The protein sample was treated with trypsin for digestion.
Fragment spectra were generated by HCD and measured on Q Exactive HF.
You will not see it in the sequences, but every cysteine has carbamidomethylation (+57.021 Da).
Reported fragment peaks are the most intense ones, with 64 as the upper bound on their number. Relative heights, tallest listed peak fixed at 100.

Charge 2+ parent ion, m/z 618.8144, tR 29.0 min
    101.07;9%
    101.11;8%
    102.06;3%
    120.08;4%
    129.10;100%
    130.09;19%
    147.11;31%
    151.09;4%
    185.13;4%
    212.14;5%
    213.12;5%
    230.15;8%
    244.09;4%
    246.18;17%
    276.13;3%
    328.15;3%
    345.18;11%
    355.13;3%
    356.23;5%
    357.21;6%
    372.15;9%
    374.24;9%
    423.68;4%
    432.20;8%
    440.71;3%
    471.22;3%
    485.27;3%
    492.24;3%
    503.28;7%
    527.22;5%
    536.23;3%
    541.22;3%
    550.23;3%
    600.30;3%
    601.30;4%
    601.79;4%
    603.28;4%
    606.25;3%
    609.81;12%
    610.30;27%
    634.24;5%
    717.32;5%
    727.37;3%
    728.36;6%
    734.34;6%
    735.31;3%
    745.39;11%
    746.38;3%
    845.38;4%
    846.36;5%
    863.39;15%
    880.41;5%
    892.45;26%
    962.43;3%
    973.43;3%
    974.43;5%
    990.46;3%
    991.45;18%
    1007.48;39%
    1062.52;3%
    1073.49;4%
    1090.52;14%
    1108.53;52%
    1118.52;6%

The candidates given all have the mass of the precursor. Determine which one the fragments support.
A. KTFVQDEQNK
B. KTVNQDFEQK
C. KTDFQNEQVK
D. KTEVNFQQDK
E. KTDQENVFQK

The answer is C.

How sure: firm, 99%
Labelled peaks:
147.11,y1 +K
246.18,y2 +V
374.24,y3 +Q
503.28,y4 +E
892.45,y7 +FQN
1007.48,y8 +D
1108.53,y9 +T
230.15,b2 +KT
345.18,b3 +D
492.24,b4 +F
734.34,b6 +QN
863.39,b7 +E
432.20,b7^2+
991.45,b8 +Q
1090.52,b9 +V
129.10,y1-H2O
130.09,y1-NH3
356.23,y3-H2O
357.21,y3-NH3
485.27,y4-H2O
600.30,y5-NH3
727.37,y6-H2O
728.36,y6-NH3
990.46,y8-NH3
212.14,b2-H2O
213.12,b2-NH3
328.15,b3-NH3
603.28,b5-NH3
717.32,b6-NH3
845.38,b7-H2O
846.36,b7-NH3
423.68,b7-NH3^2+
973.43,b8-H2O
974.43,b8-NH3
1073.49,b9-NH3
101.11,a1
1062.52,a9
609.81,parent-H2O^2+
610.30,parent-NH3^2+
244.09,int. NE
276.13,int. FQ
372.15,int. QNE
471.22,int. NEQV
101.07,imm Q
102.06,imm E
120.08,imm F